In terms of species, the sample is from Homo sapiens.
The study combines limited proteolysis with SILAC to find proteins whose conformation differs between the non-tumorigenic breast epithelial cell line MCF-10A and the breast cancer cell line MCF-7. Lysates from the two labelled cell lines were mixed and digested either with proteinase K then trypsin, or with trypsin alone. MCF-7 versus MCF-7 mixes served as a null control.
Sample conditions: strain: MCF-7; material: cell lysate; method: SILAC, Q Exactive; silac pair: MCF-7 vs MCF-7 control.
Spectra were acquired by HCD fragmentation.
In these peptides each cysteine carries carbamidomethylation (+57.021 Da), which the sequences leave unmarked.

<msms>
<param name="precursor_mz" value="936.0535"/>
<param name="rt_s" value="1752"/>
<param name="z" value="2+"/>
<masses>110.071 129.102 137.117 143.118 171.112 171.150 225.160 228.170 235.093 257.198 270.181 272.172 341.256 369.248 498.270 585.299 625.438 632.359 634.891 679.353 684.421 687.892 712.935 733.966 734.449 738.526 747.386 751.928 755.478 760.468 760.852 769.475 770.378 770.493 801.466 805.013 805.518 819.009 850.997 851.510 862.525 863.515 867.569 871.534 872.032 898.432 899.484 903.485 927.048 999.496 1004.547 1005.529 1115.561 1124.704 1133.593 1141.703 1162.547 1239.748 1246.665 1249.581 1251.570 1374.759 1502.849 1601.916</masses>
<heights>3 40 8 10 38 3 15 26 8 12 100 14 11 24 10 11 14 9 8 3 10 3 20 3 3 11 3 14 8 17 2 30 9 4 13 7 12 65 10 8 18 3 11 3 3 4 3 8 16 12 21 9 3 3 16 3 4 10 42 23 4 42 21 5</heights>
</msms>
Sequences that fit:
* AVVVKKIETRDGKLVSE	99%
Mods: none
Share of listed intensity explained: 72%
Cleavages seen: 14 of 16
Protein match: Keratin, type II cytoskeletal 8 (KRT8, P05787)
Taxon: Homo sapiens
Annotated peaks:
m/z 270.181: b3
m/z 819.009: b15^2+
m/z 1374.759: y12
m/z 1246.665: y11
m/z 171.112: b2
m/z 769.475: b14^2+
m/z 228.170: int(VK)
m/z 369.248: b4
m/z 1004.547: y9
m/z 1502.849: y13
m/z 712.935: b13^2+
m/z 862.525: b16^2+
m/z 760.468: b14-H2O^2+
m/z 1133.593: y10
m/z 927.048: parent-H2O^2+
m/z 625.438: b6
m/z 751.928: y13^2+
m/z 801.466: y14^2+
m/z 257.198: int(KK)
m/z 341.256: a4
m/z 867.569: b8
m/z 738.526: b7
m/z 850.997: y15^2+
m/z 143.118: a2
m/z 1239.748: b11
m/z 632.359: y6
m/z 235.093: y2
m/z 903.485: y8
m/z 1601.916: y14
m/z 1115.561: y10-H2O
m/z 1124.704: b10
m/z 687.892: y12^2+
m/z 747.386: y7